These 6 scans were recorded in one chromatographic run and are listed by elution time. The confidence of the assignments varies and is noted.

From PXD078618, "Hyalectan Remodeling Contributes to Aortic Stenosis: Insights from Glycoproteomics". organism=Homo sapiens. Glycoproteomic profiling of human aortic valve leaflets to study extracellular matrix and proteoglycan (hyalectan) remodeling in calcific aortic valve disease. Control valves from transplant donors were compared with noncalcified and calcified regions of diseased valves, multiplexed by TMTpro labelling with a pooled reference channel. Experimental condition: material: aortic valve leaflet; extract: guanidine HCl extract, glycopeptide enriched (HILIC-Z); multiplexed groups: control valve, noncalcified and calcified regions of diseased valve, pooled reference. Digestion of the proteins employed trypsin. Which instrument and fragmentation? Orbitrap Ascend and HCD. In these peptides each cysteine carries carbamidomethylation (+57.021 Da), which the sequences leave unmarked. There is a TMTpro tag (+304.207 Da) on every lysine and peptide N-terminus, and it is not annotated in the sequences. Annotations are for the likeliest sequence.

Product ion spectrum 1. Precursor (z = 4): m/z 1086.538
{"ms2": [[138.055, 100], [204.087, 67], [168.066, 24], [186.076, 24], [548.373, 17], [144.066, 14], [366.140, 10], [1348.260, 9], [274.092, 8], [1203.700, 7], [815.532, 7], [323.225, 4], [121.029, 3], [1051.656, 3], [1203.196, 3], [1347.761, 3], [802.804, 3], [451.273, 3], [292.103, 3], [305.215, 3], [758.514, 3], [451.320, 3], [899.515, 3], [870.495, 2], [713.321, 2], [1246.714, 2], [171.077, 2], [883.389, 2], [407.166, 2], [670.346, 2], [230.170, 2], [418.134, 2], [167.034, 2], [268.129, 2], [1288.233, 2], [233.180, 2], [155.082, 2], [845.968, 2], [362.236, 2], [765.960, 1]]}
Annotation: no ion series assigned
Matches: no peptide assigned

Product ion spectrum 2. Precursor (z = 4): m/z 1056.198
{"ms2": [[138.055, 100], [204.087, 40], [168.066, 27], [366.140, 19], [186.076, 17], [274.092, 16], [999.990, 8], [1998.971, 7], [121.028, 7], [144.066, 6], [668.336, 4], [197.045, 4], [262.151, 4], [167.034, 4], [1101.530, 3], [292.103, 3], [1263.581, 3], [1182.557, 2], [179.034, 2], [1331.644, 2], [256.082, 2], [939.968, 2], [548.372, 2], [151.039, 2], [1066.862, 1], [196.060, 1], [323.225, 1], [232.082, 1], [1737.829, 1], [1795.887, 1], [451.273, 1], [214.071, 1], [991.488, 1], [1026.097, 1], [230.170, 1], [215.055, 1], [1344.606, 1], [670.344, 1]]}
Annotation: 262.151 [y2 +SR] | 668.336 [y6] | 1101.530 [y10] | 1344.606 [y12 +EN] | 138.055 [oxonium HexNAc fragment] | 144.066 [oxonium HexNAc fragment] | 168.066 [oxonium HexNAc-2H2O] | 186.076 [oxonium HexNAc-H2O] | 204.087 [oxonium HexNAc] | 366.140 [oxonium HexHexNAc] | 999.990 [Y1++] | 1182.557 [Y3++] | 1263.581 [Y4++] | 1795.887 [Y0] | 1998.971 [Y1]
Matches:
#1 FENQTGFPPPDSR carrying about 2426 Da of N-glycan of unsettled composition | 0.90

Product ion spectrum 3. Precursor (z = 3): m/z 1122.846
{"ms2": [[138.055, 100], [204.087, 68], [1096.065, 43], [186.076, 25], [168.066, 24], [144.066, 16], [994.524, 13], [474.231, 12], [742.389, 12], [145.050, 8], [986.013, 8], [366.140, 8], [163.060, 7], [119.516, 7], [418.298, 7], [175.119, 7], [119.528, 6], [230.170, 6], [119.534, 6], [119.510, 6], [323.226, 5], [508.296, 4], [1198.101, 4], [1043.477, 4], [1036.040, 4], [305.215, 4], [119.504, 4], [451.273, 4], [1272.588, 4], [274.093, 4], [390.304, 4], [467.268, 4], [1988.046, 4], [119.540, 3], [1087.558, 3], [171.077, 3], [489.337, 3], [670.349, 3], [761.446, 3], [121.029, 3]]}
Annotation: 175.119 [y1 +R] | 742.389 [y5] | 1043.477 [y8 +GED] | 1272.588 [y10 +TQ] | 418.298 [b1 +L] | 489.337 [b2 +A] | 390.304 [a1] | 138.055 [oxonium HexNAc fragment] | 144.066 [oxonium HexNAc fragment] | 168.066 [oxonium HexNAc-2H2O] | 186.076 [oxonium HexNAc-H2O] | 204.087 [oxonium HexNAc] | 366.140 [oxonium HexHexNAc] | 994.524 [Y0++] | 1096.065 [Y1++] | 1988.046 [Y0] | 305.215 [tag ion]
Matches:
#1 LANLTQGEDQYYLR, glycosylated (about 1378 Da of glycan, composition uncertain) | 0.90

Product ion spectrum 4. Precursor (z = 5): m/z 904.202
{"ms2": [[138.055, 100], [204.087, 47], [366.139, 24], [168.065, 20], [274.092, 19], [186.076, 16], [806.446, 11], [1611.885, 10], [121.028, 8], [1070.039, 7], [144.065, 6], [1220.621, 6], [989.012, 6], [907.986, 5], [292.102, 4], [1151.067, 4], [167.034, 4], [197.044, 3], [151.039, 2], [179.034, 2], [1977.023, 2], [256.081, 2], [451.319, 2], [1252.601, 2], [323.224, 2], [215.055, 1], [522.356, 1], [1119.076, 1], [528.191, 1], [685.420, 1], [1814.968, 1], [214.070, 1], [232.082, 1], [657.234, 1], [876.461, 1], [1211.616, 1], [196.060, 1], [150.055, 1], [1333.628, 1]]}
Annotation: 451.319 [y1 +K] | 522.356 [y2 +A] | 685.420 [y3 +Y] | 876.461 [b5] | 138.055 [oxonium HexNAc fragment] | 144.065 [oxonium HexNAc fragment] | 168.065 [oxonium HexNAc-2H2O] | 186.076 [oxonium HexNAc-H2O] | 204.087 [oxonium HexNAc] | 274.092 [oxonium NeuAc-H2O] | 292.102 [oxonium NeuAc] | 366.139 [oxonium HexHexNAc] | 528.191 [oxonium Hex2HexNAc] | 657.234 [oxonium HexHexNAcNeuAc] | 1119.076 [Y0++] | 1220.621 [Y1++]
Matches:
#1 VDLEDFEN(+2278.81)NTAYAK via the M+1 peak | 0.90
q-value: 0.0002
Order taken from the database: V1-D5, F6-A11

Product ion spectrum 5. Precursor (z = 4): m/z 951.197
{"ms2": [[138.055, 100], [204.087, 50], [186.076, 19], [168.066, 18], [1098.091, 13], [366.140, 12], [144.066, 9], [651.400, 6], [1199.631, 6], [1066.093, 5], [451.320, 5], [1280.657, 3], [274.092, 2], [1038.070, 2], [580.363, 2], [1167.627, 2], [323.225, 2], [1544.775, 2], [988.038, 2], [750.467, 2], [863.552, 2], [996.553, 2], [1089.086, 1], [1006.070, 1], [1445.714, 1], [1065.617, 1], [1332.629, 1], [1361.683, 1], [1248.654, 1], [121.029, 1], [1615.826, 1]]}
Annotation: 451.320 [y1 +K] | 580.363 [y2 +E] | 651.400 [y3 +A] | 750.467 [y4 +V] | 863.552 [y5 +L] | 1065.617 [y7 +SD] | 138.055 [oxonium HexNAc fragment] | 144.066 [oxonium HexNAc fragment] | 168.066 [oxonium HexNAc-2H2O] | 186.076 [oxonium HexNAc-H2O] | 204.087 [oxonium HexNAc] | 366.140 [oxonium HexHexNAc] | 996.553 [Y0++] | 1098.091 [Y1++] | 1199.631 [Y2++] | 1280.657 [Y3++] | 1361.683 [Y4++]
Matches:
#1 NM(+15.99)TLFSDLVAEK carrying about 1810 Da of N-glycan of unsettled composition | 0.90

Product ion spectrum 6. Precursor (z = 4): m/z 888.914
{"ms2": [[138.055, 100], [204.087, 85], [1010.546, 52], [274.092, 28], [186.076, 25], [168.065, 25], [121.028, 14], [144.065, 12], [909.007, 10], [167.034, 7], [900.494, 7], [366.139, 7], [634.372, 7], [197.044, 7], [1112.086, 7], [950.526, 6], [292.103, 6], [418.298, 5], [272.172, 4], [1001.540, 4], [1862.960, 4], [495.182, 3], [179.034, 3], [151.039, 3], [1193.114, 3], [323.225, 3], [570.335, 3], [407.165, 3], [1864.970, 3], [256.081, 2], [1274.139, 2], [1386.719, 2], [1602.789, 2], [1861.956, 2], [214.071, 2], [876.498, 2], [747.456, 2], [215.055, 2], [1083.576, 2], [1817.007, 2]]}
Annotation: 272.172 [y2 +PR] | 570.335 [y5 +ANI] | 418.298 [b1 +I] | 634.372 [b3 +TD] | 747.456 [b4 +I] | 876.498 [b5 +E] | 138.055 [oxonium HexNAc fragment] | 144.065 [oxonium HexNAc fragment] | 168.065 [oxonium HexNAc-2H2O] | 186.076 [oxonium HexNAc-H2O] | 204.087 [oxonium HexNAc] | 274.092 [oxonium NeuAc-H2O] | 292.103 [oxonium NeuAc] | 366.139 [oxonium HexHexNAc] | 909.007 [Y0++] | 1010.546 [Y1++] | 1083.576 [Y1+Fuc++] | 1112.086 [Y2++] | 1193.114 [Y3++] | 1274.139 [Y4++] | 1817.007 [Y0]
Matches:
#1 ITDIEN(+1735.63)GSLANIPR | 0.90
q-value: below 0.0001
Order taken from the database: T2-D3, N6-L9, A10-I12, P13-R14